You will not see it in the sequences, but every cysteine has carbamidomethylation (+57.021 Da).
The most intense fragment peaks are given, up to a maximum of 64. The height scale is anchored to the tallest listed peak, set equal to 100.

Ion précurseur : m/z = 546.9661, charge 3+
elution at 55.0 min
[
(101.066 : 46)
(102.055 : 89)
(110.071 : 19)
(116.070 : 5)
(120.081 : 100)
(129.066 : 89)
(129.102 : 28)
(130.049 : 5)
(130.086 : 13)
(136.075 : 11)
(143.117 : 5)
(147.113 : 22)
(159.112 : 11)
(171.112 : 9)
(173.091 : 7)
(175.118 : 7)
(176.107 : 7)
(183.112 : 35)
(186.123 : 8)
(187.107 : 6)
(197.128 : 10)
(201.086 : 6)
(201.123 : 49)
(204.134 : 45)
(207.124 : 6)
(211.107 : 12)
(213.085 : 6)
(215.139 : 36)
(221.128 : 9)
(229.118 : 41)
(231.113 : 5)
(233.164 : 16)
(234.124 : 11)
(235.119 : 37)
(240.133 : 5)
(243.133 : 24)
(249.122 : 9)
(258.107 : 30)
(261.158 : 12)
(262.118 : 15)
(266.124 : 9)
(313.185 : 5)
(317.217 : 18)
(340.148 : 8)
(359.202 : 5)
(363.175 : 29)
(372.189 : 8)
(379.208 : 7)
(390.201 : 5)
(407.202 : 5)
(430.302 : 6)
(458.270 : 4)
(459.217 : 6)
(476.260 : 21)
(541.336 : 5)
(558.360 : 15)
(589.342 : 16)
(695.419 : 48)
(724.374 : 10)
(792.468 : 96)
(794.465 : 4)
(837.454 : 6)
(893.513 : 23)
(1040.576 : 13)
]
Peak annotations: 147.11 [y1 +K], 204.13 [y2 +G], 317.22 [y3 +I], 159.11 [y3++], 430.30 [y4 +I], 558.36 [y5 +Q], 695.42 [y6 +H], 792.47 [y7 +P], 893.51 [y8 +T], 1040.58 [y9 +F], 129.07 [b2 +GA], 258.11 [b3 +E], 129.10 [y1-H2O], 130.09 [y1-NH3], 186.12 [y2-H2O], 187.11 [y2-NH3], 541.34 [y5-NH3], 143.12 [internal IG-CO], 171.11 [internal IG], 173.09 [internal AE-CO], 201.09 [internal AE], 201.12 [internal EV-CO], 207.12 [internal PH-CO], 211.11 [internal EV-H2O], 215.14 [internal EL-CO], 221.13 [internal FT-CO], 229.12 [internal EV], 231.11 [internal FT-H2O], 233.16 [internal LF-CO], 235.12 [internal PH], 243.13 [internal EL], 249.12 [internal FT], 261.16 [internal LF], 266.12 [internal HQ], 363.18 [internal PHQ], 372.19 [internal ELF-H2O], 379.21 [internal HQI], 390.20 [internal ELF], 476.26 [internal PHQI], 589.34 [internal PHQII], 102.06 [immonium E], 110.07 [immonium H], 120.08 [immonium F]
Proposed peptide: GAEVELFTPHQIIGK
Assignment confidence: confident
Mods: none
Elemental formula: C75H119N19O22
Monoisotopic mass: 1637.8777 Da
Precursor error: -0.8 ppm
Backbone bonds with an ion: 11 of 14
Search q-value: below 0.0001
Measured neutral mass: 1637.876 Da
Residues the ladder does not order: G1-A2, V4-L6

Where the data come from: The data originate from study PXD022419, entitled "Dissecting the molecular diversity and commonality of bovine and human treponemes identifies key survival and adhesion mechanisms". The sample: material: cell pellet. Enzymatic digestion was performed using trypsin. Tandem mass spectra were obtained on Q Exactive.